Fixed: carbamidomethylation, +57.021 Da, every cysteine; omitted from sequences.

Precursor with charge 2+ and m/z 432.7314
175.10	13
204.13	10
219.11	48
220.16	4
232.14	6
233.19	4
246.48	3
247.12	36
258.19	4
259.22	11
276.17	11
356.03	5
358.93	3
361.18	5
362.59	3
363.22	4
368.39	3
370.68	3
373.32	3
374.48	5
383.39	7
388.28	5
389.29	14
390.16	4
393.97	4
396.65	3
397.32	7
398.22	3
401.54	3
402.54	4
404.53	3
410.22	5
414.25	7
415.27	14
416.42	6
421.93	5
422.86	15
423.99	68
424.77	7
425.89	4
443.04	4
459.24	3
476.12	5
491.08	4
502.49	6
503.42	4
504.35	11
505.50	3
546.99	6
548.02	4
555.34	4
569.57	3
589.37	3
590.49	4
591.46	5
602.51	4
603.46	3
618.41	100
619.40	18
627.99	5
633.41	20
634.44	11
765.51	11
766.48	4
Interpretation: VFNDLTR, probability 99%
Modified residues: none; Calculated mass: 863.4501 Da; Precursor mass error: -2.2 ppm; Share of listed intensity explained: 60%; Cleavages seen: 6 of 6; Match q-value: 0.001; Source protein: Proline dehydrogenase (Tb07.8P12.290, Q57U33); Protein positions: 385-391
Identified fragments:
175.10: y1
219.11: a2
247.12: b2
258.19: y2-18
259.22: y2-17
276.17: y2
361.18: b3
389.29: y3
390.16: y3 13C
423.99: prec-18(2+)
459.24: b4-17
504.35: y4
505.50: y4 13C
589.37: b5
618.41: y5
619.40: y5 13C
765.51: y6
766.48: y6 13C

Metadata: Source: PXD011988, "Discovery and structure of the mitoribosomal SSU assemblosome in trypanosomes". The sample originates from Trypanosoma brucei brucei TREU927. Sample conditions: strain: TREU927; material: affinity-purified mitoribosomal small subunit assembly intermediate. Proteins were subjected to digestion with trypsin. Acquired on LTQ Orbitrap Elite. Fragment masses are of low resolution, good to about 0.5 m/z.